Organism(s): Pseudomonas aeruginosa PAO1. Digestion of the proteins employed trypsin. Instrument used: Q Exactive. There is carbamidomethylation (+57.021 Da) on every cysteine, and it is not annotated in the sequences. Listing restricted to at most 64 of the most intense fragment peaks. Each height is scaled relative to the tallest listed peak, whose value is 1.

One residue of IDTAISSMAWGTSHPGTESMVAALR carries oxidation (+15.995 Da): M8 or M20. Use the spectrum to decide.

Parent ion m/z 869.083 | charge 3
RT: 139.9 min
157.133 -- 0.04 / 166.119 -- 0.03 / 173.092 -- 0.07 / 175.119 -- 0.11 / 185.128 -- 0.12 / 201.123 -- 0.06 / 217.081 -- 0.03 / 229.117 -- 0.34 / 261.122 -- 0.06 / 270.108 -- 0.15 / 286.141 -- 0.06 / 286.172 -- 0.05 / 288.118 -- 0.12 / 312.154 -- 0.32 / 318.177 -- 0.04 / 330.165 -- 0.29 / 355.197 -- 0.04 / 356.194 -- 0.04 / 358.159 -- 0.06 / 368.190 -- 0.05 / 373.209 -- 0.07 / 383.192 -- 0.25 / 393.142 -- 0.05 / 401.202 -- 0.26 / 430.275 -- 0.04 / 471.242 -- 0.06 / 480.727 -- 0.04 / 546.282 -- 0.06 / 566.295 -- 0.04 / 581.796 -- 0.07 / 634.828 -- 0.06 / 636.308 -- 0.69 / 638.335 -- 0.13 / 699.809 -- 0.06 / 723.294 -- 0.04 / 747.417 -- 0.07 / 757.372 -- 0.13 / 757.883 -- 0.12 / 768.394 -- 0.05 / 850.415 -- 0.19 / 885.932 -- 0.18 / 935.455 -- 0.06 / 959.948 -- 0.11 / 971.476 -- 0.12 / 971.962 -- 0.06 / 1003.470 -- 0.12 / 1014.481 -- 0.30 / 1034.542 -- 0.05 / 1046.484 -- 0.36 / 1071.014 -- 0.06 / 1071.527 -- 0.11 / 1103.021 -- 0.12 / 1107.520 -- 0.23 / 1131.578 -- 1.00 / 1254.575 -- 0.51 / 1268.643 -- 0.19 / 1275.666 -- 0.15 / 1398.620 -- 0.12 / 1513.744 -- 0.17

Fits M8, not M20: y16++ at 850.415, y11+ at 1131.578 and y12+ at 1268.643. The modification is placed on M8, which gives IDTAISSM[Oxidation]AWGTSHPGTESMVAALR.

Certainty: 0.99
Fragment assignments: 175.119 is y1+, 430.275 is y4+, 747.417 is y7+, 1034.542 is y10+, 1131.578 is y11+, 566.295 is y11++, 1268.643 is y12+, 634.828 is y12++, 1513.744 is y15+, 757.372 is y15++, 850.415 is y16++, 885.932 is y17++, 1046.484 is y20++, 1103.021 is y21++, 229.117 is b2+, 330.165 is b3+, 401.202 is b4+, 1014.481 is y20-CH4SO++, 312.154 is b3-H2O+, 383.192 is b4-H2O+, 201.123 is a2+, 373.209 is a4+, 157.133 is int(AI-CO), 173.092 is int(TA), 185.128 is int(AI), 217.081 is int(DT), 270.108 is int(DTA-H2O), 288.118 is int(DTA), 393.142 is int(SSM[Oxidation]A)